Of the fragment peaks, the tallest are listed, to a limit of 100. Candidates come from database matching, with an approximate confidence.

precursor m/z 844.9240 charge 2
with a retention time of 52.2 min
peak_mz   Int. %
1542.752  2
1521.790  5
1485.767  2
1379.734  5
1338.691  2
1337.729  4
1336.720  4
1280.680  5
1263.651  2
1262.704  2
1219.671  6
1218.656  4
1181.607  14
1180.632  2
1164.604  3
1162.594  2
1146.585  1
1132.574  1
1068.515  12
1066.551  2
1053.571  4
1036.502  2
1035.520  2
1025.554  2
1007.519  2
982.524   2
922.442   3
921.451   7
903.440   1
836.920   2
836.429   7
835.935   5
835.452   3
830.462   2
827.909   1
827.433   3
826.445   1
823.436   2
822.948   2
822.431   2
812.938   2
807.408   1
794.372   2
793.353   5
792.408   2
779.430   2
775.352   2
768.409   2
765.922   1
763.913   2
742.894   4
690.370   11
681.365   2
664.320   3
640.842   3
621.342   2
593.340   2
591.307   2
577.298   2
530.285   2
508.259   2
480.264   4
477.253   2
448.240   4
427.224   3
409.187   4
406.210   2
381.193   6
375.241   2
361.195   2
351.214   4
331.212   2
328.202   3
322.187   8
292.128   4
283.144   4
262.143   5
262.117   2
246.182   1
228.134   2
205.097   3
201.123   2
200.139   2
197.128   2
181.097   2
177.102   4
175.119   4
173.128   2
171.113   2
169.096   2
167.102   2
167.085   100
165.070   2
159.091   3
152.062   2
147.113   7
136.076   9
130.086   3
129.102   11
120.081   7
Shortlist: {"GFGFVLFKESESVDK": 0.90}
Mods: none
Mass error: -7.3 ppm
Intensity explained: 35%
Bonds covered: 11 of 14
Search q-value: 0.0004
Source protein: Heterogeneous nuclear ribonucleoprotein D0 (HNRNPD, Q14103)
Position in protein: 139-153
Peak assignments:
* 120.081 = imm(F)
* 129.102 = y(1)-H2O
* 130.086 = y(1)-NH3
* 147.113 = y(1)
* 177.102 = a(2)
* 205.097 = b(2)
* 262.117 = b(3)
* 262.143 = y(2)
* 381.193 = a(4)
* 409.187 = b(4)
* 448.240 = y(4)
* 480.264 = a(5)
* 508.259 = b(5)
* 591.307 = y(10) 2+
* 621.342 = b(6)
* 640.842 = y(11) 2+
* 664.320 = y(6)
* 742.894 = y(13) 2+
* 768.409 = b(7)
* 775.352 = y(7)-H2O
* 793.353 = y(7)
* 807.408 = y(14)-H2O 2+
* 835.935 = parent-H2O 2+
* 836.429 = parent-NH3 2+
* 903.440 = y(8)-H2O
* 921.451 = y(8)
* 1007.519 = b(9)-H2O
* 1025.554 = b(9)
* 1068.515 = y(9)
* 1181.607 = y(10)
* 1263.651 = y(11)-NH3
* 1280.680 = y(11)
* 1542.752 = b(14)

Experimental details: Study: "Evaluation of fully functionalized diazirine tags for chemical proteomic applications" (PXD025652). This one is from Homo sapiens. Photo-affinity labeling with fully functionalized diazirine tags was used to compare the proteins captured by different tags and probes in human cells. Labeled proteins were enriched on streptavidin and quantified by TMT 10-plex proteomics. Protease used: trypsin. Acquired on Orbitrap Fusion Lumos with HCD.